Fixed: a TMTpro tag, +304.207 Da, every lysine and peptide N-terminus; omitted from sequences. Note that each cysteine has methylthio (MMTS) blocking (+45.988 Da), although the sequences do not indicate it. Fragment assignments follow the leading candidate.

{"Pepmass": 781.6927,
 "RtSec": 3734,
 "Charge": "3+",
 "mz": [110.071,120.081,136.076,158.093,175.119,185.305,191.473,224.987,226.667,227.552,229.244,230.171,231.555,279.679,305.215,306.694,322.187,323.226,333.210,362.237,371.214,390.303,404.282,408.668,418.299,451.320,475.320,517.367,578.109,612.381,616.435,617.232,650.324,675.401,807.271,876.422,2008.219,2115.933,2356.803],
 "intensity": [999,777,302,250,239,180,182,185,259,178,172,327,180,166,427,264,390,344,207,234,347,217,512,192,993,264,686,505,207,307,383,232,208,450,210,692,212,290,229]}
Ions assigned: y(1) (175.119); y(2) (322.187); y(5) (650.324); y(7) (876.422); b(1) (362.237); b(2) (475.320); b(3) (612.381); b(3) 2+ (306.694); b(4) 2+ (371.214); y(1)-NH3 (158.093); Imm-H (110.071); Imm-F (120.081); whole tag (305.215)
Proposed peptide: GLHEFDSLCDPEVNDFR
P(correct): 99%
Mods: only the fixed ones | Precursor error: -3.0 ppm | Explained intensity: 43% | Bond coverage: 8 of 16 | Taxon: Homo sapiens | Measured neutral mass: 2342.056 Da

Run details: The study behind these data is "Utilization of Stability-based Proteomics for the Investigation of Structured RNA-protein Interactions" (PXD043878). The material is from Homo sapiens. Sample conditions: strain: LNCaP; material: nuclear lysate. The enzyme used for digestion was trypsin. Spectra were recorded on Orbitrap Exploris 480 using HCD fragmentation.